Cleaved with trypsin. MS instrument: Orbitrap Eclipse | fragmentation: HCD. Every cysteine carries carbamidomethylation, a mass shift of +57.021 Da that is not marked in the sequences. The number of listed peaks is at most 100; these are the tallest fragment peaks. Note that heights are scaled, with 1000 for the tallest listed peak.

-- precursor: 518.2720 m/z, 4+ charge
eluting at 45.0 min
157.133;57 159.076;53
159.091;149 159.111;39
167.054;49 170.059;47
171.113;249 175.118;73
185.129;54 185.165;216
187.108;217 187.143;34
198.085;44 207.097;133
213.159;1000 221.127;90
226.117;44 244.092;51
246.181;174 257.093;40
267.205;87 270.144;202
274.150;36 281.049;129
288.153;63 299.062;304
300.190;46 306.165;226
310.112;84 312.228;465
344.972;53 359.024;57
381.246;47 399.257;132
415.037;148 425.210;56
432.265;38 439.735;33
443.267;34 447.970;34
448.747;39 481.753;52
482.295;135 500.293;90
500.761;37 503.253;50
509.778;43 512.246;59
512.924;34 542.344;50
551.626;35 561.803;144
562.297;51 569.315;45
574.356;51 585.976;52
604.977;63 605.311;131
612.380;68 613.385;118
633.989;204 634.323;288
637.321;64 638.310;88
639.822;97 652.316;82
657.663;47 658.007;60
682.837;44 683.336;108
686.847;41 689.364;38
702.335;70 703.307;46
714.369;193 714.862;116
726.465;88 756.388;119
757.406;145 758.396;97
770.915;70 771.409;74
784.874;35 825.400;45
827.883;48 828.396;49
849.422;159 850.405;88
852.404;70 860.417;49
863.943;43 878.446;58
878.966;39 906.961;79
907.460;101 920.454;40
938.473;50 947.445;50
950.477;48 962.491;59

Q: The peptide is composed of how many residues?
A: Number of residues: 19.

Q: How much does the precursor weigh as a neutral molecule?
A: Applying (m/z − 1.00728) × 4 yields 2069.059 Da.

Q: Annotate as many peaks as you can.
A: 171.113 is b2; 246.181 is y2; 425.210 is y7^2+; 481.753 is y8^2+; 512.246 is b6-H2O; 574.356 is y5; 585.976 is y15^3+; 604.977 is y16^3+; 605.311 is y16^3+ 13C; 633.989 is y17^3+; 634.323 is y17^3+ 13C; 637.321 is y11-NH3^2+; 657.663 is y18^3+; 682.837 is b13-NH3^2+; 714.369 is y12^2+; 770.915 is y13^2+; 849.422 is y7; 878.446 is y15^2+; 906.961 is y16^2+; 907.460 is y16^2+ 13C; 950.477 is y17^2+; 962.491 is y8

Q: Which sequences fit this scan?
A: VASGSQIHQSLLCDKAEVK
P(correct): 0.99
Could also be: -

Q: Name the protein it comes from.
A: Translation initiation factor eIF2B subunit epsilon (A0A8C2LPW1), residues 398 to 416; number of other genes with the same peptide: 3.

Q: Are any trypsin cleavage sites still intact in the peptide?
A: Count: 1. Location: after K15.

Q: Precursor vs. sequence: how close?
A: Theoretical m/z 518.2717; mass error +0.7 ppm.

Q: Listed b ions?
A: b2.